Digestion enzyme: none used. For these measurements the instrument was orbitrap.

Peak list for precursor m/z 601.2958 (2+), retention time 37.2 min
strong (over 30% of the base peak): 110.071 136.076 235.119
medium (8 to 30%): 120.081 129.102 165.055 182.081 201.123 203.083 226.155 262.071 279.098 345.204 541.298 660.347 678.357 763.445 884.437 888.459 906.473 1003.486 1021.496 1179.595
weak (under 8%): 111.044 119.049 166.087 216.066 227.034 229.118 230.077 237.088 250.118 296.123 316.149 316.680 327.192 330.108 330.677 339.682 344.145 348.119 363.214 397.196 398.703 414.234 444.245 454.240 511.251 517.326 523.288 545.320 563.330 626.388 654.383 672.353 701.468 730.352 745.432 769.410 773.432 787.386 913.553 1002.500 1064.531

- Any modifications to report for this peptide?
  Modifications to report: none.

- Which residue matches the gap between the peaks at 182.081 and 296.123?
  The two peaks differ by 114.042; this matches asparagine (N), residue mass 114.043.

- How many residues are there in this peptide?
  10 residues long.

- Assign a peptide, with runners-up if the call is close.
  HPKSIDLDNY - confident, 99%

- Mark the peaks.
  136.076 immonium Y; 110.071 immonium H; 235.119 b(2)+; 888.459 b(8)-H2O+; 660.347 b(6)-H2O+; 345.204 b(3)-H2O+; 201.123 int. SI; 906.473 b(8)+; 182.081 y(1)+; 678.357 b(6)+; 279.098 y(2)-NH3+; 1003.486 b(9)-NH3+; 541.298 int. PKSID; 226.155 int. PK; 339.682 b(6)++; 773.432 b(7)-H2O+; 229.118 int. ID; 344.145 int. DLD; 444.245 int. KSID; 230.077 int. DN; 330.677 b(6)-H2O++; 1002.500 b(9)-H2O+; 1064.531 y(9)+; 545.320 b(5)-H2O+; 563.330 b(5)+; 654.383 int. PKSIDL; 296.123 y(2)+; 363.214 b(3)+; 316.149 int. SID

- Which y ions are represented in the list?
  y1, y2 and y9.